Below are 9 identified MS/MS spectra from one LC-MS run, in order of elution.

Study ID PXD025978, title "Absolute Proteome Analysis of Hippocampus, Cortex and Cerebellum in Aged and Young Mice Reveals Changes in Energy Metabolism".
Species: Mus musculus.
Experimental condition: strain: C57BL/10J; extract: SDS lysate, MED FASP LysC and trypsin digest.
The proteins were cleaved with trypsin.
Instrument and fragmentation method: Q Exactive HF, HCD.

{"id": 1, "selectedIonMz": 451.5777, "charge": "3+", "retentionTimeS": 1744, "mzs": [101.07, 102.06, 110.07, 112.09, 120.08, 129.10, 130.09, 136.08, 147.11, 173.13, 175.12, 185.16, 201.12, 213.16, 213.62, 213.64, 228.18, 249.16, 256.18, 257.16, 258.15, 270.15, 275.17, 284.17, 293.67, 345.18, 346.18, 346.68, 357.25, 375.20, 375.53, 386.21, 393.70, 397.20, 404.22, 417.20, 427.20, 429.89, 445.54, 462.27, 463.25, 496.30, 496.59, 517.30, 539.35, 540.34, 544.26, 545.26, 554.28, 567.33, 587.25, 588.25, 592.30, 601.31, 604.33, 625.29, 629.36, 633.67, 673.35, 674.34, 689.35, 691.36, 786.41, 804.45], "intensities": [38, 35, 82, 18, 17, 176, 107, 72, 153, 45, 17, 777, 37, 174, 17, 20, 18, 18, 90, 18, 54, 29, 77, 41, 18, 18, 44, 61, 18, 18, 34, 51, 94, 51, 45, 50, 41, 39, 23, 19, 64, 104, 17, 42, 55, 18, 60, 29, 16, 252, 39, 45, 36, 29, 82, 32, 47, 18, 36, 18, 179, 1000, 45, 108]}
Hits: {"RPLEAPPEAGSTK": 0.99}
Mods: none
Intensity explained: 26%
Residues whose order the peaks leave open: R1-E4, A9-T12
Assignments: 147.11 -> y1; 463.25 -> y5; 592.30 -> y6; 689.35 -> y7; 345.18 -> y7^2+; 786.41 -> y8; 393.70 -> y8^2+; 496.30 -> b4; 567.33 -> b5; 284.17 -> b5^2+; 129.10 -> y1-18; 130.09 -> y1-17; 175.12 -> b3-18^2+; 102.06 -> imm E; 112.09 -> imm R-17
Likely also present: VISSIEQK [z=2] - 213.16 -> b2; 275.17 -> y2; 404.22 -> y3; 517.30 -> y4; 604.33 -> y5; 691.36 -> y6; 804.45 -> y7

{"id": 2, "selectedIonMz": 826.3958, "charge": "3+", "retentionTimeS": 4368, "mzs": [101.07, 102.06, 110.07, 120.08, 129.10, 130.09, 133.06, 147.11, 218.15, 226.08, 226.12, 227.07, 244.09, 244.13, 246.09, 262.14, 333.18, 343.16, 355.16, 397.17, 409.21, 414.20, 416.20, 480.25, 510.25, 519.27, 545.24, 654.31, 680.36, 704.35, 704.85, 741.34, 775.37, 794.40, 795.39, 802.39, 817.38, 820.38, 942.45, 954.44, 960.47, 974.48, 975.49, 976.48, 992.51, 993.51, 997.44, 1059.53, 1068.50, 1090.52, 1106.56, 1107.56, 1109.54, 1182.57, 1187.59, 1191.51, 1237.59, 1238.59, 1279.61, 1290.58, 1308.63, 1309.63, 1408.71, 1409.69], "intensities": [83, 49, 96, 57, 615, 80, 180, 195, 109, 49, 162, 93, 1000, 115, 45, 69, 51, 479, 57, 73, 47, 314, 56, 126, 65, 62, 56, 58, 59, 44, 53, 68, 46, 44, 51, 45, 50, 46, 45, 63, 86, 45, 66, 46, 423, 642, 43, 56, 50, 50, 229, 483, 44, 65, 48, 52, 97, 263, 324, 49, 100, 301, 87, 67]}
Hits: {"ARQYPWGTVQVENEAHCDFVK": 0.90}
Mods: none
Intensity explained: 19%
Residues whose order the peaks leave open: A1-Y4, P5-W6, G7-T8, E12-V20
Assignments: 147.11 -> y1; 1191.51 -> y10; 1290.58 -> y11; 519.27 -> b4; 802.39 -> b6; 960.47 -> b8; 1059.53 -> b9; 1187.59 -> b10; 129.10 -> y1-18; 130.09 -> y1-17; 942.45 -> b8-18; 820.38 -> precursor-18^3+; 101.07 -> imm Q; 102.06 -> imm E; 110.07 -> imm H; 120.08 -> imm F

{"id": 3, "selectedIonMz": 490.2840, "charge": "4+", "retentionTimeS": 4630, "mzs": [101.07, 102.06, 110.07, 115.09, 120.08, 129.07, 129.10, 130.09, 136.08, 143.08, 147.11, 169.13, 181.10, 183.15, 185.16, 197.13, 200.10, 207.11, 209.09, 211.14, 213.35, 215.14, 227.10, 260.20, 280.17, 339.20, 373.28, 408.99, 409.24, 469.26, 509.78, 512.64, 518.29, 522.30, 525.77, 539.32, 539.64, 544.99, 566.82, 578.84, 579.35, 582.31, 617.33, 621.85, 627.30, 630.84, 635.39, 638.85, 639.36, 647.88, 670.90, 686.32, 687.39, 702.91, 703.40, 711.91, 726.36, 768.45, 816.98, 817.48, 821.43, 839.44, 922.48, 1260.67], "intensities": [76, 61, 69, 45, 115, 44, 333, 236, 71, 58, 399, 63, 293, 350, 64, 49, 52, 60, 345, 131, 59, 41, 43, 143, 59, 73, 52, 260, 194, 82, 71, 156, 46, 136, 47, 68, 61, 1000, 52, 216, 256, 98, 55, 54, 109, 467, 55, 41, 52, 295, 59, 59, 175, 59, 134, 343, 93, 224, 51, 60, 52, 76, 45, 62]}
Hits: {"EPVPLQHGDRITIEILK": 0.99}
Mods: none
Intensity explained: 63%
Residues whose order the peaks leave open: E1-P2, G8-E14
Assignments: 147.11 -> y1; 260.20 -> y2; 373.28 -> y3; 579.35 -> y10^2+; 647.88 -> y11^2+; 711.91 -> y12^2+; 768.45 -> y13^2+; 512.64 -> y13^3+; 816.98 -> y14^2+; 544.99 -> y14^3+; 408.99 -> y14^4+; 227.10 -> b2; 129.10 -> y1-18; 130.09 -> y1-17; 702.91 -> y12-18^2+; 703.40 -> y12-17^2+; 209.09 -> b2-18; 102.06 -> a1; 169.13 -> internal-PV-28; 183.15 -> internal-PL-28; 197.13 -> internal-PV; 211.14 -> internal-PL; 215.14 -> internal-IT; 339.20 -> internal-PLQ; 101.07 -> imm Q; 110.07 -> imm H; 409.24 -> y14^4+ M+1; 817.48 -> y14^2+ M+1

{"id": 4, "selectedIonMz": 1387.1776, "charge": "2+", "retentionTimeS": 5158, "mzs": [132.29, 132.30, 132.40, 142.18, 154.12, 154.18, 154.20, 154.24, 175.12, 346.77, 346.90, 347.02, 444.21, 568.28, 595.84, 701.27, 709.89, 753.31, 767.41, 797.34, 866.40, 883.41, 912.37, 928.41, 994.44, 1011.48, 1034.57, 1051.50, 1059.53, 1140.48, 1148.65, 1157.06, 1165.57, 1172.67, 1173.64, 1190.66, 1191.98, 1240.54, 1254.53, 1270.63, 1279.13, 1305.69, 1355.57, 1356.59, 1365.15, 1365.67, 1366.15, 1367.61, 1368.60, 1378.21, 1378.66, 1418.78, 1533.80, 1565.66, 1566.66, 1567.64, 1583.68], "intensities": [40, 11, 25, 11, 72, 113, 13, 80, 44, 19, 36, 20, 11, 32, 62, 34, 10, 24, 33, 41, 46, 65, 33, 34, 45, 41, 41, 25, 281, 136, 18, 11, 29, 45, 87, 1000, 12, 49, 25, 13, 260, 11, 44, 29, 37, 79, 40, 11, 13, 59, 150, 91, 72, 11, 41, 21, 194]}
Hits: {"TDLNPDNLQGGDDLDPNYVLSSRVR": 0.90}
Mods: none
Intensity explained: 70%
Residues whose order the peaks leave open: T1-D2, L3-N4, P5-D6, N7-L8, G10-D12, P16-V24
Assignments: 175.12 -> y1; 1190.66 -> y10; 1305.69 -> y11; 1418.78 -> y12; 709.89 -> y12^2+; 1533.80 -> y13; 767.41 -> y13^2+; 1059.53 -> y19^2+; 1165.57 -> y21^2+; 1279.13 -> y23^2+; 444.21 -> b4; 883.41 -> b8; 1011.48 -> b9; 1240.54 -> b12; 1355.57 -> b13; 1583.68 -> b15; 1172.67 -> y10-18; 1173.64 -> y10-17; 1157.06 -> y21-17^2+; 1270.63 -> y23-17^2+; 753.31 -> b7-17; 866.40 -> b8-17; 994.44 -> b9-17; 1565.66 -> b15-18; 1566.66 -> b15-17; 1378.66 -> precursor-17^2+; 568.28 -> internal-PDNLQ

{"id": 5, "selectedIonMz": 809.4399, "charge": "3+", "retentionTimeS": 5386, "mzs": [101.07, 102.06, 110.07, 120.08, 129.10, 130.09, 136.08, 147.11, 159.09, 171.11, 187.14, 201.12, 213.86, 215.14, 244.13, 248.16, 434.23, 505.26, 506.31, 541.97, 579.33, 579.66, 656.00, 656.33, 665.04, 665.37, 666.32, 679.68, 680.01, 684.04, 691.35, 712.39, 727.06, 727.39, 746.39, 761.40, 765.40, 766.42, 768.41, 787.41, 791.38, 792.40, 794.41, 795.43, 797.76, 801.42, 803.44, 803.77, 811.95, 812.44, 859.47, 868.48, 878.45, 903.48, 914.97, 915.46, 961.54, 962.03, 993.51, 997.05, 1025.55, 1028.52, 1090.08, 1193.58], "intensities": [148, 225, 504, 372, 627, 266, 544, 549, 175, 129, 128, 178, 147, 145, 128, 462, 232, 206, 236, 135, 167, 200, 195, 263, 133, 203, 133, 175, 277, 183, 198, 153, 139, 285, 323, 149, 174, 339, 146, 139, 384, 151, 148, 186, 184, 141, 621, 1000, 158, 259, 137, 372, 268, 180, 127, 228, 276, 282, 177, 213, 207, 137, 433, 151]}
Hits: {"ERNIRALLSTMHTVLWAGETK": 0.90}
Mods: none
Intensity explained: 49%
Residues whose order the peaks leave open: R2-L7, L8-T13
Assignments: 147.11 -> y1; 248.16 -> y2; 434.23 -> y4; 505.26 -> y5; 691.35 -> y6; 903.48 -> y8; 787.41 -> y14^2+; 766.42 -> y20^3+; 811.95 -> b14^2+; 868.48 -> b15^2+; 961.54 -> b16^2+; 997.05 -> b17^2+; 1025.55 -> b18^2+; 1090.08 -> b19^2+; 129.10 -> y1-18; 130.09 -> y1-17; 244.13 -> y5-18^2+; 859.47 -> b15-18^2+; 102.06 -> a1; 803.44 -> precursor-18^3+; 803.77 -> precursor-17^3+; 201.12 -> internal-LS; 110.07 -> imm H; 159.09 -> imm W

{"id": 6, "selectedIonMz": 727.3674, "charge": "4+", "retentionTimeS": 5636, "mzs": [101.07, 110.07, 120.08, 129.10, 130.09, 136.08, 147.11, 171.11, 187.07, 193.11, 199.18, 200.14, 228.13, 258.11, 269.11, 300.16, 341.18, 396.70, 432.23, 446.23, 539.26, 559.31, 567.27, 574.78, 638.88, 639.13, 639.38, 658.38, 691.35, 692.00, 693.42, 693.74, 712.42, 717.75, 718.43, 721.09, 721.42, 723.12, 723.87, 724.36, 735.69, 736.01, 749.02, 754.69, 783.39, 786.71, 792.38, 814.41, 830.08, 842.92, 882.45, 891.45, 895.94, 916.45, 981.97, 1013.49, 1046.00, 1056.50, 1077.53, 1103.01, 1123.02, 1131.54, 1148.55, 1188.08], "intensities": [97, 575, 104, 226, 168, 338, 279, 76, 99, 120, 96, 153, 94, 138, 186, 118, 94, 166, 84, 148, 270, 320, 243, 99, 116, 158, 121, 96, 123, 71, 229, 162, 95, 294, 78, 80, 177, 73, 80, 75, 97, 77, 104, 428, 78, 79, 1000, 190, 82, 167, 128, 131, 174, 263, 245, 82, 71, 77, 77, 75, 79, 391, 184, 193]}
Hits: {"HMNSAGVLAALRNYEYYASHVPESVK": 0.90}
Mods: none
Intensity explained: 37%
Residues whose order the peaks leave open: H1-M2, N3-E15, Y17-S19, P22-V25
Assignments: 147.11 -> y1; 559.31 -> y5; 658.38 -> y6; 269.11 -> b2; 814.41 -> b15^2+; 895.94 -> b16^2+; 1056.50 -> b19^2+; 783.39 -> b21^3+; 129.10 -> y1-18; 130.09 -> y1-17; 792.38 -> b8-18; 396.70 -> b8-18^2+; 228.13 -> internal-AGV; 110.07 -> imm H; 136.08 -> imm Y

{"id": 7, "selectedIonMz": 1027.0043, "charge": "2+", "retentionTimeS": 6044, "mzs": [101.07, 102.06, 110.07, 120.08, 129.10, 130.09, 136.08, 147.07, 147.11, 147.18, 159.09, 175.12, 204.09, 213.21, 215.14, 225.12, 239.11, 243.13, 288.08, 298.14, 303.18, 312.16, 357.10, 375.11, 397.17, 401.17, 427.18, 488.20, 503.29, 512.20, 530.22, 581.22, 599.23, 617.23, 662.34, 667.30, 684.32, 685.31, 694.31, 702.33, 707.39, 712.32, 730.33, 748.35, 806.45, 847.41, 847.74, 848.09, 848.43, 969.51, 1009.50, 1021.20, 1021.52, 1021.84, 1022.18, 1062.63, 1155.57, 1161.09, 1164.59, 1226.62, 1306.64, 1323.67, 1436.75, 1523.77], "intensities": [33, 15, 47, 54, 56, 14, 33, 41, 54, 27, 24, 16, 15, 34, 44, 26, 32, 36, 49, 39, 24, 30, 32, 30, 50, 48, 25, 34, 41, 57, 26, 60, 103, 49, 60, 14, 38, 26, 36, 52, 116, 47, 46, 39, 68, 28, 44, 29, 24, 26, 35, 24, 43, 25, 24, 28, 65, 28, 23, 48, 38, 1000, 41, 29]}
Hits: {"ELGDDSLPAEGYVGFSLGAR": 0.99}
Mods: none
Intensity explained: 70%
Residues whose order the peaks leave open: E1-L2, G3-D5, E10-G11, G14-F15, S16-L17, G18-A19
Assignments: 175.12 -> y1; 303.18 -> y3; 503.29 -> y5; 707.39 -> y7; 806.45 -> y8; 969.51 -> y9; 1155.57 -> y11; 1226.62 -> y12; 1323.67 -> y13; 662.34 -> y13^2+; 1436.75 -> y14; 1523.77 -> y15; 243.13 -> b2; 530.22 -> b5; 617.23 -> b6; 730.33 -> b7; 1009.50 -> y10-17; 1306.64 -> y13-17; 225.12 -> b2-18; 397.17 -> b4-18; 512.20 -> b5-18; 599.23 -> b6-18; 712.32 -> b7-18; 102.06 -> a1; 215.14 -> a2; 702.33 -> a7; 288.08 -> internal-GDD; 298.14 -> internal-PAE; 375.11 -> internal-GDDS; 401.17 -> internal-LGDD; 120.08 -> imm F; 136.08 -> imm Y

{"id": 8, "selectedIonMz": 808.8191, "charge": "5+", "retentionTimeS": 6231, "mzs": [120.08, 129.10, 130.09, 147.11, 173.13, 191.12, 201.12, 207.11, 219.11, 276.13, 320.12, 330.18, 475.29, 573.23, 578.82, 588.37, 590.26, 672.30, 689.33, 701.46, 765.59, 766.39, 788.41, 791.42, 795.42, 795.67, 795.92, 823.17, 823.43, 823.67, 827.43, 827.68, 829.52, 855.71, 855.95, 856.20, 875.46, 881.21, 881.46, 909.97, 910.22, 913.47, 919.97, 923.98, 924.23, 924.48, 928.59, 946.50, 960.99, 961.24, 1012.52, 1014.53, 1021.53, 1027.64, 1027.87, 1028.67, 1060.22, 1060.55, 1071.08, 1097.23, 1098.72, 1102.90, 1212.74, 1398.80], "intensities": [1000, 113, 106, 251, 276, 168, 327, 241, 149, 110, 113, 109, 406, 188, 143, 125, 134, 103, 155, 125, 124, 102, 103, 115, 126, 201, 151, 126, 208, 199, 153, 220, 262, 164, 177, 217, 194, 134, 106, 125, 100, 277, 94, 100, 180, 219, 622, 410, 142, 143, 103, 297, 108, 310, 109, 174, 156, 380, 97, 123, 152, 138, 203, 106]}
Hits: {"LSFGDTLQVQNVHGAFNALGGADRLTSNPLASHDYILK": 0.90}
Mods: none
Intensity explained: 36%
Residues whose order the peaks leave open: L1-S2, F3-L7, V9-V12, H13-A18, G20-N28, P29-L30, S32-L37
Assignments: 147.11 -> y1; 875.46 -> y7; 946.50 -> y8; 578.82 -> y10^2+; 1014.53 -> y19^2+; 1071.08 -> y20^2+; 913.47 -> y26^3+; 1060.22 -> y30^3+; 1102.90 -> y31^3+; 201.12 -> b2; 129.10 -> y1-18; 130.09 -> y1-17; 330.18 -> b3-18; 173.13 -> a2; 320.12 -> internal-FGD; 120.08 -> imm F; 1060.55 -> y30^3+ M+1
Likely also present: AFGENAVVQLISLQK [z=2] - 219.11 -> b2; 276.13 -> b3; 475.29 -> y4; 588.37 -> y5; 590.26 -> b6; 689.33 -> b7; 701.46 -> y6; 829.52 -> y7; 928.59 -> y8; 1212.74 -> y11; 1398.80 -> y13

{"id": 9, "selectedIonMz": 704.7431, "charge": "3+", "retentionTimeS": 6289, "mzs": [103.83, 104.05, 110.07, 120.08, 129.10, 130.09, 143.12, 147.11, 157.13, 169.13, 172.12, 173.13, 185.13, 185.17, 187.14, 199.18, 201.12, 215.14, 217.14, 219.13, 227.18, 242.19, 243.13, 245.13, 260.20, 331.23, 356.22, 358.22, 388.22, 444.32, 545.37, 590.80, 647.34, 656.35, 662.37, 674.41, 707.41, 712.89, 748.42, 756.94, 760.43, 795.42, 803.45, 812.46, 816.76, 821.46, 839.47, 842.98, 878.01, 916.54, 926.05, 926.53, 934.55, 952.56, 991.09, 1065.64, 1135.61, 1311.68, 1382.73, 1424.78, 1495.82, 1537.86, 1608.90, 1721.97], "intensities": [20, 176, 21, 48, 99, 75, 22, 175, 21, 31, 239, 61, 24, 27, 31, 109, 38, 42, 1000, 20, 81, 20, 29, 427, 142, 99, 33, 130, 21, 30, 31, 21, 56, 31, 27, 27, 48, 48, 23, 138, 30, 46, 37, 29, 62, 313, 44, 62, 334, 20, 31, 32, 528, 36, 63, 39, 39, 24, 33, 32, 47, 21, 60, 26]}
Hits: {"MILLEVNNRIIEETLALK": 0.99}
Mods: none
Intensity explained: 75%
Residues whose order the peaks leave open: N7-I10
Assignments: 147.11 -> y1; 260.20 -> y2; 331.23 -> y3; 444.32 -> y4; 545.37 -> y5; 674.41 -> y6; 803.45 -> y7; 916.54 -> y8; 707.41 -> y12^2+; 756.94 -> y13^2+; 821.46 -> y14^2+; 878.01 -> y15^2+; 934.55 -> y16^2+; 991.09 -> y17^2+; 245.13 -> b2; 358.22 -> b3; 129.10 -> y1-18; 130.09 -> y1-17; 242.19 -> y2-18; 812.46 -> y14-18^2+; 217.14 -> a2; 157.13 -> internal-LA-28; 185.13 -> internal-LA; 187.14 -> internal-TL-28; 199.18 -> internal-IL-28; 215.14 -> internal-TL; 227.18 -> internal-IL; 243.13 -> internal-LE; 356.22 -> internal-LLE; 104.05 -> imm M